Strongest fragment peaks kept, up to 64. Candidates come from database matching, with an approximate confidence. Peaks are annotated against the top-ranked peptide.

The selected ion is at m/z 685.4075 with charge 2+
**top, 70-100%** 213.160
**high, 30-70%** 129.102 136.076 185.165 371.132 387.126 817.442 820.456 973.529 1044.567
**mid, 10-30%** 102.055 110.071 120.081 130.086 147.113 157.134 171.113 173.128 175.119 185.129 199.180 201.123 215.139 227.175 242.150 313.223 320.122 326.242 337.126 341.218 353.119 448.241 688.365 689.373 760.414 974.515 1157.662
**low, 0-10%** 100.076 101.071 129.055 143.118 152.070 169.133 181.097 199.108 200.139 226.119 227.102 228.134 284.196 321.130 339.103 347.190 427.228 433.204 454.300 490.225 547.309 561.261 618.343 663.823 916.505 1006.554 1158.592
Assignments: 147.113 = y1, 347.190 = y3, 448.241 = y4, 547.309 = y5, 618.343 = y6, 689.373 = y7, 760.414 = y8, 817.442 = y9, 916.505 = y10, 973.529 = y11, 1044.567 = y12, 1157.662 = y13, 213.160 = b2, 326.242 = b3, 454.300 = b5, 129.102 = y1-H2O, 130.086 = y1-NH3, 185.165 = a2, 228.134 = AGV internal, 242.150 = LAG internal, 284.196 = VLA internal, 341.218 = VLAG internal, 102.055 = E immonium
Proposed peptides:
* IVLAGVGAAAVTAEK, probability 99%
Modified residues: none
Elemental formula: C61H108N16O19
Theoretical neutral mass: 1368.7977 Da
Mass error: +2.0 ppm
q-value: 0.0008
Protein: Poly(Hydroxyalkanoate) granule-associated protein (HMP0721_1877, E6MIP2)
Residues: 13-27
Species: Pseudoramibacter alactolyticus
Precursor neutral mass: 1368.800 Da

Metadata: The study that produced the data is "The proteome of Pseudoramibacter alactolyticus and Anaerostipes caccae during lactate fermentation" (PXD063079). Organisms in this study: Anaerostipes caccae and Pseudoramibacter alactolyticus. Mid-exponential cell pellets lysed by bead beating in deoxycholate/B-PER, TCA precipitation, reduction/alkylation, trypsin digestion, C18 tip cleanup; label-free nanoLC-MS/MS on Q Exactive, C18, positive mode, Top10 DDA. Experimental condition: material: cells; time: mid-exponential phase. Peptides were generated by digestion with trypsin. Note that the data were acquired on Q Exactive with HCD fragmentation.